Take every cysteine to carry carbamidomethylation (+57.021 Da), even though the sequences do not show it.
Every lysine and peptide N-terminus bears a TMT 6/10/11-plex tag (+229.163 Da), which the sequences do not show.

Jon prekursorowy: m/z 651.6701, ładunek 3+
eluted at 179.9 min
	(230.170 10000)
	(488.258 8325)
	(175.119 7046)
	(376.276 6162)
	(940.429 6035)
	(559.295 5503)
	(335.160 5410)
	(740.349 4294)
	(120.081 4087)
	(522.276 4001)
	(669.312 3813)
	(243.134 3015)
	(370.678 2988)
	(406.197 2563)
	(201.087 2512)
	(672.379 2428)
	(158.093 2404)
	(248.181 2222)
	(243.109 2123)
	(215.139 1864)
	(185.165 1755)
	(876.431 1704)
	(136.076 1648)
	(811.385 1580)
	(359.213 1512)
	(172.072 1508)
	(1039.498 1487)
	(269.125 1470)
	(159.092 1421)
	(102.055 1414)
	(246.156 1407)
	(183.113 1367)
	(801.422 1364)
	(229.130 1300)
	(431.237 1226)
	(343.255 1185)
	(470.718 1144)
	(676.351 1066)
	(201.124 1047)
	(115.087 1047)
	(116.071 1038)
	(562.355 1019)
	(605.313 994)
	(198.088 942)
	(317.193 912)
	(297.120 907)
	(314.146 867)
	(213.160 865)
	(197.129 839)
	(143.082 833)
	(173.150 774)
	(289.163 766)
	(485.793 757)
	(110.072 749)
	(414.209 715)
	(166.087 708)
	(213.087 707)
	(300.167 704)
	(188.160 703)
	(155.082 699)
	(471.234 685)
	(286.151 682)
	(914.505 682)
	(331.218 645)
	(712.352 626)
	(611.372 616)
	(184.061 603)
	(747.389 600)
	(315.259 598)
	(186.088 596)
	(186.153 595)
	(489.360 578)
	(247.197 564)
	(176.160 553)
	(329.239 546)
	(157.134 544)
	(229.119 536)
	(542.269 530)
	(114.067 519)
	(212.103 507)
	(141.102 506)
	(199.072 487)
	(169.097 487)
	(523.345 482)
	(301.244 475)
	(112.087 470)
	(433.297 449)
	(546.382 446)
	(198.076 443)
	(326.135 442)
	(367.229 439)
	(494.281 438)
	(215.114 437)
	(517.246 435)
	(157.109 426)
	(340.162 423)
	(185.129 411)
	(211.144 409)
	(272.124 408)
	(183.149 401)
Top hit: EYM[Oxidation]AAEVLELAGNAAR
Probability correct: 0.99
Not ruled out: -
Modifications: oxidation on M3
Intensity explained: 65%
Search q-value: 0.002
Measured neutral mass: 1951.988 Da
Cleavage: one end was not made by the enzyme
Order not shown by the fragments: none
Interpreted peaks: {"230.170": "intact tag", "488.258": "y5", "175.119": "y1", "940.429": "b6", "559.295": "y6", "740.349": "b4", "522.276": "b2", "669.312": "b3", "243.134": "int(LE)", "201.087": "int(AE)", "672.379": "y7", "158.093": "y1-17", "243.109": "int(AGN)", "215.139": "int(LE-28)", "185.165": "int(VL-28)", "876.431": "b6-64", "136.076": "immonium Y", "811.385": "b5", "359.213": "b1", "172.072": "int(GN)", "1039.498": "b7", "102.055": "immonium E", "246.156": "y2", "801.422": "y8", "229.130": "y2-17", "431.237": "y4", "676.351": "b4-64", "201.124": "int(EV-28)", "115.087": "int(AA-28)", "605.313": "b3-64", "317.193": "y3", "314.146": "int(AGNA)", "213.160": "int(VL)", "143.082": "int(AA)", "414.209": "y4-17", "300.167": "y3-17", "471.234": "y5-17", "914.505": "y9", "331.218": "a1", "712.352": "a4", "747.389": "b5-64", "186.088": "int(NA)", "157.134": "int(LA-28)", "229.119": "int(EV)", "542.269": "y6-17", "112.087": "immonium R-17", "494.281": "a2", "157.109": "y1-18", "185.129": "int(LA)", "272.124": "int(AAE)"}

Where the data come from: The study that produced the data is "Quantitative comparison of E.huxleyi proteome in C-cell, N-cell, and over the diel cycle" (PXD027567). Taxonomy: Emiliania huxleyi. Quantitative TMT proteomics of whole-cell Emiliania huxleyi proteome over a 24 hour light/dark cycle, and comparing calcifying C-cells with non-calcifying N-cells. The design samples time points across the diel cycle. The protein sample was treated with trypsin for digestion. Acquisition: HCD on Q Exactive HF.